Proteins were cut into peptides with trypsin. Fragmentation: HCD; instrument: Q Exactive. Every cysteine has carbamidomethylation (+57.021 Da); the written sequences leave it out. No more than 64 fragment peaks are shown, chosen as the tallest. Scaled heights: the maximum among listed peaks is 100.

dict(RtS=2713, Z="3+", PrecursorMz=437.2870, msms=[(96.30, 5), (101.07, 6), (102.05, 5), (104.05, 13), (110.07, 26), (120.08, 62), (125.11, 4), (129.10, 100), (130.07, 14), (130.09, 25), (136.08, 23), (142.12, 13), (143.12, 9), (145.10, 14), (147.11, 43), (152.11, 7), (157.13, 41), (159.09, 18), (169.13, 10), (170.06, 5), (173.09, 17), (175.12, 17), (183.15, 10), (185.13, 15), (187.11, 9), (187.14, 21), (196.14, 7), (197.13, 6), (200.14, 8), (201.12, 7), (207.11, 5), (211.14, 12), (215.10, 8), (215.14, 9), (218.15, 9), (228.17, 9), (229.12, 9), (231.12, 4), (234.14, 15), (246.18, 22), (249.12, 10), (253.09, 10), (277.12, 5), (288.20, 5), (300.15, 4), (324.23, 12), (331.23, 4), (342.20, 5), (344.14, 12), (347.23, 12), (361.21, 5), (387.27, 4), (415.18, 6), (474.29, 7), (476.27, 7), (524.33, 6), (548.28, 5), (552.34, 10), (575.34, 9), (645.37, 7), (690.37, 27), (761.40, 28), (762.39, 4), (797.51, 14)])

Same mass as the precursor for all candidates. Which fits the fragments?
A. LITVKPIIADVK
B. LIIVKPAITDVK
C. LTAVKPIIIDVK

Candidate C. The counts of b and y ions that match are 3 for A, 4 for B and 6 for C.

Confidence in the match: 99%
Identified fragments: [(129.10, "y1-H2O"), (147.11, "y1"), (130.09, "y1-NH3"), (246.18, "y2"), (187.14, "a2"), (797.51, "y7"), (228.17, "y2-H2O"), (215.14, "b2"), (474.29, "y4"), (197.13, "b2-H2O"), (361.21, "y3")]